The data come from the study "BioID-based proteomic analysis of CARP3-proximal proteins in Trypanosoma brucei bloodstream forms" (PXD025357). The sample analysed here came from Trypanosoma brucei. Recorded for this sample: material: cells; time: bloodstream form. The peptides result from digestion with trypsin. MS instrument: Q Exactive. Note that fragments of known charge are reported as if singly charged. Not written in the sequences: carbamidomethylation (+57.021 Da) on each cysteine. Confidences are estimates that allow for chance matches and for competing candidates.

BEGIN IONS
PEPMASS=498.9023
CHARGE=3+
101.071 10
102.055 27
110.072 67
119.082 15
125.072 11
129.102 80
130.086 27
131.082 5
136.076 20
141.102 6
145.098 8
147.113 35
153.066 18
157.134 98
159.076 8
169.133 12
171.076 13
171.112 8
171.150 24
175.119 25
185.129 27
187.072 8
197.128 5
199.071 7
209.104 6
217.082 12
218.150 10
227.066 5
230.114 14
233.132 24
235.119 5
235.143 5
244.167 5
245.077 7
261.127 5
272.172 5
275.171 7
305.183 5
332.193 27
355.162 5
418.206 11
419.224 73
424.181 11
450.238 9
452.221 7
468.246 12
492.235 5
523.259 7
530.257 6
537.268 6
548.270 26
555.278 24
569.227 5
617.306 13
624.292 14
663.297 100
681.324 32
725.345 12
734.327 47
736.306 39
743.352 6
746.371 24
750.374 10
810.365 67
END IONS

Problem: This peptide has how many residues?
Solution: 15 amino acid residues.

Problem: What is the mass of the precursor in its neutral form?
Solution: 1493.685 Da. Working: subtract the proton mass 1.00728 from the m/z, then multiply by 3.

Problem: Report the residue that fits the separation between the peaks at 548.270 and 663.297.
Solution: The step is 115.027; aspartate (D) has residue mass 115.027 and matches it.

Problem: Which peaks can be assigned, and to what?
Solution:
- 102.055: a1
- 129.102: y1-H2O
- 130.086: y1-NH3
- 147.113: y1
- 217.082: a2
- 218.150: y2
- 227.066: b2-H2O
- 235.119: b4-NH3++
- 245.077: b2
- 275.171: y3
- 332.193: y4
- 355.162: b3-H2O
- 419.224: y5
- 468.246: b4-H2O
- 530.257: y6-H2O
- 548.270: y6
- 555.278: b5-H2O
- 617.306: y13-NH3++
- 663.297: y7
- 734.327: y8
- 743.352: b7-H2O

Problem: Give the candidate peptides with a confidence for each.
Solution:
1) EDKLSSTADESGGAK	high

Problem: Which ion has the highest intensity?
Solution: You are looking at y7 at m/z 663.297, which corresponds to the last 7 residues (DESGGAK), charge 1+.

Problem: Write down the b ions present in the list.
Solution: b2.